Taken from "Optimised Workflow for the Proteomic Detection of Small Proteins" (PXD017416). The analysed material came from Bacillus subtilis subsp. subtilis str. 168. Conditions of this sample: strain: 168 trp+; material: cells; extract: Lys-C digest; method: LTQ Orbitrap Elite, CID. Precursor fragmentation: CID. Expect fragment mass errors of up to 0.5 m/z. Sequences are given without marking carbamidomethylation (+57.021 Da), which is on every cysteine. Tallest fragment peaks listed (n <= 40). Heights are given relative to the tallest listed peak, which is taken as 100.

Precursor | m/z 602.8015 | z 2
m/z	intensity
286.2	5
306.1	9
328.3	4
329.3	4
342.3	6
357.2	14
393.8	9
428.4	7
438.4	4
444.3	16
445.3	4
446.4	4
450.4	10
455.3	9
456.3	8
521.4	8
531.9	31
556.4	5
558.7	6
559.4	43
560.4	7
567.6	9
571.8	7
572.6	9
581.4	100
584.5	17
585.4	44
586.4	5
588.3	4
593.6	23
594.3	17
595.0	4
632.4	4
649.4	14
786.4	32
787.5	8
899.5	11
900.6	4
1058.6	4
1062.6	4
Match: (carb)-VYLHQTASDK
Confidence: 85%
Chemical formula: C52H81N15O18
Monoisotopic mass: 1203.5884 Da
Precursor mass error: +0.0 ppm
Matched intensity: 33%
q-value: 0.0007
Protein match: UDP-N-acetylmuramoylalanine--D-glutamate ligase (murD, Q03522)
Position in protein: 211-220
Order not fixed by the main ion series: T6-D9
Fragment assignments: b2+ (306.1), y7++ (393.8), y8++ (450.4), y5+ (521.4), y9++ (531.9), b4+ (556.4), precursor-H2O++ (593.6), y6-NH3+ (632.4), y6+ (649.4), y7+ (786.4), y7+ 13C (787.5), y8+ (899.5), y8+ 13C (900.6), b9+ (1058.6), y9+ (1062.6)